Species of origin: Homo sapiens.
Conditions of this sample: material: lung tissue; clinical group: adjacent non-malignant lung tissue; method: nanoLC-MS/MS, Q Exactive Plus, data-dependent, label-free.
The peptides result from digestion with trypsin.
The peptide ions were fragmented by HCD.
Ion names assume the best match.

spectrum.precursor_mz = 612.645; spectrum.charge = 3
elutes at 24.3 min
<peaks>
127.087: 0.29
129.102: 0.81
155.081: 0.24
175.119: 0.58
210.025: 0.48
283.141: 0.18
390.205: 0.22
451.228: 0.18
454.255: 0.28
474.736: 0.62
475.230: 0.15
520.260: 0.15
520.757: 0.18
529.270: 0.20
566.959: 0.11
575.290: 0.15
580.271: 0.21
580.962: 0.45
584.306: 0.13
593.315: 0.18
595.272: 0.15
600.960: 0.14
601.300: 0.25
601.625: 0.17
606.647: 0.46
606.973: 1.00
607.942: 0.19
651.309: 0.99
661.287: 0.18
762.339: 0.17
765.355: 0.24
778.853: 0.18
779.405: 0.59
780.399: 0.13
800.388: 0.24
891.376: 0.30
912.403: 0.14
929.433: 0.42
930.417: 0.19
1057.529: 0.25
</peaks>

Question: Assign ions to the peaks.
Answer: y1 +R (175.119); y3 +FE (451.228); y4 +E (580.271); y5 +A (651.309); y6 +K (779.405); y6 2+ (390.205); y7 2+ +K (454.255); y11 3+ (475.230); b6 (800.388); b7 +E (929.433); b8 +K (1057.529); b8 2+ (529.270); b9 2+ +K (593.315); b7-NH3 (912.403); b8-H2O 2+ (520.260); b8-NH3 2+ (520.757); b9-H2O 2+ (584.306); p-H2O 3+ (606.647); p-NH3 3+ (606.973)

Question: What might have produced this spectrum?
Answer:
1) QKREEEEKKAEFER, probability 99%